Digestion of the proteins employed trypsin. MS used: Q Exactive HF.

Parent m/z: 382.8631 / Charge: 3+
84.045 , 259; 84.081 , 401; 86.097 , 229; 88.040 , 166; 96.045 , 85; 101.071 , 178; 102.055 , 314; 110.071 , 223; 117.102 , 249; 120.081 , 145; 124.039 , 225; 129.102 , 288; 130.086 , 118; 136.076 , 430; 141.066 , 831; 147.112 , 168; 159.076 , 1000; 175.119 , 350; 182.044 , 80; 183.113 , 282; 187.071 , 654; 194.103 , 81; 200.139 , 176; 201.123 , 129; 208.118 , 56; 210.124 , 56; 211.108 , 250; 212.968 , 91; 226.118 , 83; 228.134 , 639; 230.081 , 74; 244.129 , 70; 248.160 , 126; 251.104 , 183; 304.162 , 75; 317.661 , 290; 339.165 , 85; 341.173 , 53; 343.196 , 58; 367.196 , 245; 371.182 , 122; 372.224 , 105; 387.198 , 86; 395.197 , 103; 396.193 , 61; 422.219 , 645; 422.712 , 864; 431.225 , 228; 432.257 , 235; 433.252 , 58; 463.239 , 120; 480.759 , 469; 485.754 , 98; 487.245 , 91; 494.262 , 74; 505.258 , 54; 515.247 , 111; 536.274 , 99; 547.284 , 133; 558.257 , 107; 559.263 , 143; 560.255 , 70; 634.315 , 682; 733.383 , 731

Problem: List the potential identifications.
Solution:
1. GEVQVSDKER	0.99

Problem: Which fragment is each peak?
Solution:
* 84.045 = immonium E-H2O
* 84.081 = immonium K-NH3
* 88.040 = immonium D
* 101.071 = immonium Q
* 102.055 = immonium E
* 159.076 = a2
* 175.119 = y1
* 187.071 = b2
* 200.139 = internal VQ-CO
* 208.118 = y3-NH3²⁺
* 228.134 = internal VQ
* 304.162 = y2
* 317.661 = y5²⁺
* 367.196 = y6²⁺
* 422.219 = b8²⁺
* 422.712 = y7-NH3²⁺
* 431.225 = y7²⁺
* 432.257 = y3
* 480.759 = y8²⁺
* 536.274 = y9-H2O²⁺
* 547.284 = y4
* 634.315 = y5
* 733.383 = y6
Probably co-isolated: KDVDGAYM[+15.9949]TK, 3+, precursor 381.85. Ions: y1 147.112, b2 244.129, y2 248.160, b3 343.196, y3 395.197, b5 515.247, y4 558.257